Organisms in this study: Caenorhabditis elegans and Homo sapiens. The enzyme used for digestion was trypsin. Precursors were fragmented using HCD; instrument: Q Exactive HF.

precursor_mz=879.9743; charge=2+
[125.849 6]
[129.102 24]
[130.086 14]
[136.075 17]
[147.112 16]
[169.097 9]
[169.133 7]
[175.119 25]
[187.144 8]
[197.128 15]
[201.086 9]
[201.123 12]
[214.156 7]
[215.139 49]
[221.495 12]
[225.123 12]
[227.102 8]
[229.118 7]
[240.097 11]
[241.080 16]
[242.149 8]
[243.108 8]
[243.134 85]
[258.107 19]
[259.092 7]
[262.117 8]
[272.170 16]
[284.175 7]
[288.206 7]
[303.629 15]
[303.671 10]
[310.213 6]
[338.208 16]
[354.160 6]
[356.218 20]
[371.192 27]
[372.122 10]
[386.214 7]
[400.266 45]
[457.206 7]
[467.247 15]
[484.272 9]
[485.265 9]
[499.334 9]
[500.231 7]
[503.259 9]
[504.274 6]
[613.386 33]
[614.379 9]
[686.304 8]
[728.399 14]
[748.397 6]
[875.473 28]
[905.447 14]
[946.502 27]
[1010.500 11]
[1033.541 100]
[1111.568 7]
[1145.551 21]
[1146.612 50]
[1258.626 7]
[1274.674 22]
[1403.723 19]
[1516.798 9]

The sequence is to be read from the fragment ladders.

Taking the precursor at m/z 879.9743 with its charge of 2+, we get a neutral mass of 1757.934 Da.

y series (read from the C-terminus; start 19.018, water plus a proton):
y1 147.112: +128.094 = K
y3 400.266: +253.154 = tentatively P + R, order unknown
y4 499.334: +99.068 = V
y6 728.399: +229.065 = tentatively D + N, order unknown
y7 875.473: +147.074 = F
y8 946.502: +71.029 = A
y9 1033.541: +87.039 = S
y10 1146.612: +113.071 = L/I
y11 1274.674: +128.062 = Q
y12 1403.723: +129.049 = E
y13 1516.798: +113.075 = L/I
Remainder from the last y ion to MH+: 242.14 = tentatively E + L/I, or K + N, order unknown

b ladder (N-terminus first), start = proton (1.007):
b2 243.134: +242.127 = tentatively E + L/I, or K + N, order unknown
b3 356.218: +113.084 = L/I
b4 485.265: +129.047 = E

So far the sequence reads (242.127 Da)LEQLSAF(229.065 Da)V(253.154 Da)K, with masses in place of the unread parts. Any L could be I.

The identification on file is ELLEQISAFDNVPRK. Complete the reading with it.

242.127 = EL (calculated 242.127)
229.065 = DN (calculated 229.070)
253.154 = PR (calculated 253.154)
Calculated mass 1757.931 Da; observed 1757.934 Da.

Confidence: 0.99
Annotated peaks: 129.102 y1-H2O; 130.086 y1-NH3; 147.112 y1; 169.133 internal VP-CO; 197.128 internal VP; 201.123 internal IS; 214.156 internal QI-CO; 215.139 a2; 225.123 b2-H2O; 240.097 internal EQ-H2O; 242.149 internal QI; 243.134 b2; 258.107 internal EQ; 338.208 b3-H2O; 356.218 b3; 371.192 internal LEQ; 400.266 y3; 467.247 b4-H2O; 484.272 internal LLEQ; 485.265 b4; 499.334 y4; 728.399 y6; 875.473 y7; 946.502 y8; 1033.541 y9; 1146.612 y10; 1274.674 y11; 1403.723 y12; 1516.798 y13